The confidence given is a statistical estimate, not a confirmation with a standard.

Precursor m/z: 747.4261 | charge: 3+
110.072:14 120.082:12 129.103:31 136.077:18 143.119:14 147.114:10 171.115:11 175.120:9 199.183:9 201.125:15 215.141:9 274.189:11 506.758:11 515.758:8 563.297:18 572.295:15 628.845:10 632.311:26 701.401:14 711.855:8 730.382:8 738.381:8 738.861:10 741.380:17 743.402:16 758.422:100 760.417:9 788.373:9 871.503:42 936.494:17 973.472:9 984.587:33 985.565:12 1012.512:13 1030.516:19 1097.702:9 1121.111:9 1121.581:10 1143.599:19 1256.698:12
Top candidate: ELLKSEGGDTLLLLGNEAIVR
Confidence: 90%
Chemical formula: C98H170N26O33; Explained intensity: 57%; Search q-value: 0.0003; Protein: Indolepyruvate oxidoreductase subunit IorA (iorA, A0A4P6HRN3); Measured neutral mass: 2239.256 Da; Stretches of unproven order: E1-T10, N16-I19
Interpreted peaks: 143.119 (internal LG-CO), 171.115 (internal LG), 175.120 (y1), 215.141 (a2), 274.189 (y2), 506.758 (b10-H2O++), 515.758 (b10++), 563.297 (b11-H2O++), 572.295 (b11++), 628.845 (b12++), 701.401 (y6), 758.422 (y7), 871.503 (y8), 984.587 (y9), 1012.512 (b10-H2O), 1030.516 (b10), 1143.599 (b11), 1256.698 (b12)

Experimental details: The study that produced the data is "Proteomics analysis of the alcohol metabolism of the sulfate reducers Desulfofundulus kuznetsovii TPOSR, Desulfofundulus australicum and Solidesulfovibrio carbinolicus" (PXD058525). Label-free proteomics of sulfate-reducing bacteria grown on different alcohols as electron donors, with lactate as a non-alcohol control, to identify the alcohol dehydrogenases and aldehyde oxidoreductases used. Desulfofundulus kuznetsovii TPOSR was grown on methanol, ethanol, propanediols, butanol, pentanol and heptanol, with and without cobalt and vitamin B12. Desulfofundulus australicum and Solidesulfovibrio carbinolicus were grown on methanol, ethanol and lactate, in biological triplicates. Sample details: material: cells; genotype: wild type; treatment: electron donor: methanol; dose: 20 mM; medium: sulfate basal medium with cobalt and vitamin B12; time: mid-exponential phase. The peptides result from digestion with trypsin. MS2 spectra: HCD, acquired on Orbitrap Exploris 480.